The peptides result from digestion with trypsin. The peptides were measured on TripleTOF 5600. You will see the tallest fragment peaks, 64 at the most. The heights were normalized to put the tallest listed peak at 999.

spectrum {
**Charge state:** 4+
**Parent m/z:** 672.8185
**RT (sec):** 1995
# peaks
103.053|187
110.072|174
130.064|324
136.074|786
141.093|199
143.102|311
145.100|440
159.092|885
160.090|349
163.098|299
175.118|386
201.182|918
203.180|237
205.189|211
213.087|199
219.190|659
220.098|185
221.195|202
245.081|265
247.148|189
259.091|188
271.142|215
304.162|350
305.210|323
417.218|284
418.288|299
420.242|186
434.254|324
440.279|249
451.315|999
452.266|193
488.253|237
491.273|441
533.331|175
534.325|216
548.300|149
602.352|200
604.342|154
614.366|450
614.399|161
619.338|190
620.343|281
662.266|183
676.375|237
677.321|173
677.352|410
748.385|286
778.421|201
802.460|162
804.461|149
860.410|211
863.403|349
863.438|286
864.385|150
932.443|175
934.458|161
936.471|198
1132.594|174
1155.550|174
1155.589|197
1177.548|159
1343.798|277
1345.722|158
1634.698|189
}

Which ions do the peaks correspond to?
451.315 y(1); 159.092 immonium W; 136.074 immonium Y; 614.366 y(2); 491.273 b(2); 677.352 b(3); 863.403 b(5); 434.254 b(1); 305.210 intact tag; 748.385 b(4); 934.458 b(6); 1177.548 b(8)

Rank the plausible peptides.
(+304.21)-EGWADAQDEFVETEYYK(+304.21) (confidence 99%)

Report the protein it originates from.
Uncharacterized protein (Ahy_B05g079628, A0A444ZAD6), residues 84 to 100.

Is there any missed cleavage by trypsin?
No missed cleavages.

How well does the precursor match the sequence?
theoretical_mz=672.8286; error=-15.0 ppm.